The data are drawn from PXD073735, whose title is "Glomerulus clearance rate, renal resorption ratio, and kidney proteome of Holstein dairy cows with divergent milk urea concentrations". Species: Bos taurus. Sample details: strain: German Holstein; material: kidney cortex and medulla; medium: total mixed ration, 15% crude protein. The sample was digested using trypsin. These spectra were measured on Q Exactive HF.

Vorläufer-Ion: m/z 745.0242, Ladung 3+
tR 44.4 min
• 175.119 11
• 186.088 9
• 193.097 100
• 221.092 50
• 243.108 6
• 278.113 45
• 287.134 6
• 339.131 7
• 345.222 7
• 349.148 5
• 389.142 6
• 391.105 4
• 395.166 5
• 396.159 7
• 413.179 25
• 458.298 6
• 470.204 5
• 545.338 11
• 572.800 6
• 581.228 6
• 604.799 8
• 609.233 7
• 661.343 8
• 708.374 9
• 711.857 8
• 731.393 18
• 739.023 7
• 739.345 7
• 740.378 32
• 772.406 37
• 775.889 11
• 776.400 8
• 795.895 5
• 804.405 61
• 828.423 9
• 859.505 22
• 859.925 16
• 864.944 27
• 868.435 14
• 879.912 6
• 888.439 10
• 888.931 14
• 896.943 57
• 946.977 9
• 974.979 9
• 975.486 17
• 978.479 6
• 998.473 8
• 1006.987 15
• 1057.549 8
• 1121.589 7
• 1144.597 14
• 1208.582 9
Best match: GYGYGQGAGTLSM(ox)DKGESLGIR (0.99)
Modifications: oxidation on M13 | Elemental formula: C94H149N27O34S | Monoisotopic mass: 2232.0481 Da | Mass error: +1.2 ppm | Share of listed intensity explained: 81% | Bonds covered: 15 of 21 | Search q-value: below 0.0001 | Taxon: Bos taurus | Measured neutral mass: 2232.051 Da | Order not fixed by the main ion series: G1-Y2, S12-D14, G16-E17, S18-L19, G20-I21
Assignments:
m/z 175.119: y1 +R
m/z 345.222: y3 +GI
m/z 545.338: y5 +SL
m/z 731.393: y7 +GE
m/z 859.505: y8 +K
m/z 1208.582: y11 +SM(ox)D
m/z 604.799: y11++
m/z 661.343: y12++ +L
m/z 711.857: y13++ +T
m/z 740.378: y14++ +G
m/z 775.889: y15++ +A
m/z 804.405: y16++ +G
m/z 868.435: y17++ +Q
m/z 896.943: y18++ +G
m/z 978.479: y19++ +Y
m/z 1006.987: y20++ +G
m/z 221.092: b2 +GY
m/z 278.113: b3 +G
m/z 1144.597: y11-CH4SO
m/z 572.800: y11-CH4SO++
m/z 708.374: y14-CH4SO++
m/z 772.406: y16-CH4SO++
m/z 795.895: y16-NH3++
m/z 859.925: y17-NH3++
m/z 864.944: y18-CH4SO++
m/z 888.439: y18-NH3++
m/z 998.473: y20-NH3++
m/z 609.233: b6-NH3
m/z 193.097: a2
m/z 739.023: parent-H2O+++
m/z 739.345: parent-NH3+++
m/z 186.088: internal GQ
m/z 243.108: internal GQG
m/z 287.134: internal GAGT
m/z 349.148: internal YGQ